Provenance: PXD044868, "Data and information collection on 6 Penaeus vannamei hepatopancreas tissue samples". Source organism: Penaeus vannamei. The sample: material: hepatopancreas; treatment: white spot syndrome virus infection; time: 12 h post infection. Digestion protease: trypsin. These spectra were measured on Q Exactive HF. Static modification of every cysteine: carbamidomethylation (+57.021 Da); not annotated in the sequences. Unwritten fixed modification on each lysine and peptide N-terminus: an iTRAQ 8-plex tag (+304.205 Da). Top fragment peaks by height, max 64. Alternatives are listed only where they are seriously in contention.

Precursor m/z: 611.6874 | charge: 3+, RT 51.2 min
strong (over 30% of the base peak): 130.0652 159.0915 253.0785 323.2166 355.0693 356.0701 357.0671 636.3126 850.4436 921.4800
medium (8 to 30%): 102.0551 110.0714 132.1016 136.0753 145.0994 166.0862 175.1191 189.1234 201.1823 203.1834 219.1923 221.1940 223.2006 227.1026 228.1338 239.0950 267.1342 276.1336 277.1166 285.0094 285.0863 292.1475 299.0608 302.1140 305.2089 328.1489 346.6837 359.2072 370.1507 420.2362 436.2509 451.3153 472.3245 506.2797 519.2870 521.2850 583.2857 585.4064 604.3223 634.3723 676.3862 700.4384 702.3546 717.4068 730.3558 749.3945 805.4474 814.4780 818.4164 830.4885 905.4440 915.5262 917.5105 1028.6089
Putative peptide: NSWLLTNDIALIR
Certainty: 95%
Elemental formula: C76[13C]7H137N22[15N]O23 | Theoretical neutral mass: 1832.0463 Da | Explained intensity: 19% | Bonds covered: 7 of 12 | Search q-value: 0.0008 | Peptide ends: one end was not made by the enzyme | Order taken from the database: N1-L4, A10-I12
Fragment ions: 159.0915 -> imm W; 175.1191 -> y1; 472.3245 -> y4; 585.4064 -> y5; 700.4384 -> y6; 805.4474 -> b4; 814.4780 -> y7; 915.5262 -> y8; 1028.6089 -> y9